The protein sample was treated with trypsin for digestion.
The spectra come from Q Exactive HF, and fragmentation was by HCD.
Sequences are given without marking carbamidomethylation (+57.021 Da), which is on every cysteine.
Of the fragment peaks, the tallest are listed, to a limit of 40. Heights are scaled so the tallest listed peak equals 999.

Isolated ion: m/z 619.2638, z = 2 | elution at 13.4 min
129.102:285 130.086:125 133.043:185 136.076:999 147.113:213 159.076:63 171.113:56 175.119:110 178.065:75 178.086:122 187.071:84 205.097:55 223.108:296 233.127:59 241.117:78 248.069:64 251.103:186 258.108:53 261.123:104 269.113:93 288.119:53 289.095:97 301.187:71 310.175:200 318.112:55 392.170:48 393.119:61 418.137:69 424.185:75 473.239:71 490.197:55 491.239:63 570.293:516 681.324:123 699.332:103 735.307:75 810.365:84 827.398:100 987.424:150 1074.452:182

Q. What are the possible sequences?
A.
#1 YSCQEPYYK [0.99]

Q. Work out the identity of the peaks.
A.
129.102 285 y1-18
130.086 125 y1-17
133.043 185 C(cam) immonium
136.076 999 Y immonium
147.113 213 y1
159.076 63 ?
171.113 56 ?
175.119 110 ?
178.065 75 ?
178.086 122 ?
187.071 84 ?
205.097 55 ?
223.108 296 a2
233.127 59 int. PY-28
241.117 78 ?
248.069 64 int. SC
251.103 186 b2
258.108 53 int. QE
261.123 104 int. PY
269.113 93 ?
288.119 53 ?
289.095 97 int. CQ
301.187 71 ?
310.175 200 y2
318.112 55 ?
392.170 48 ?
393.119 61 b3-18
418.137 69 int. CQE
424.185 75 int. PYY
473.239 71 y3
490.197 55 ?
491.239 63 ?
570.293 516 y4
681.324 123 y5-18
699.332 103 y5
735.307 75 ?
810.365 84 y6-17
827.398 100 y6
987.424 150 y7
1074.452 182 y8

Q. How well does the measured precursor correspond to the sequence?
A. That is an error of +0.7 ppm, since the calculated m/z is 619.2633.

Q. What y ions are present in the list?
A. y1, y2, y3, y4, y5, y6, y7 and y8.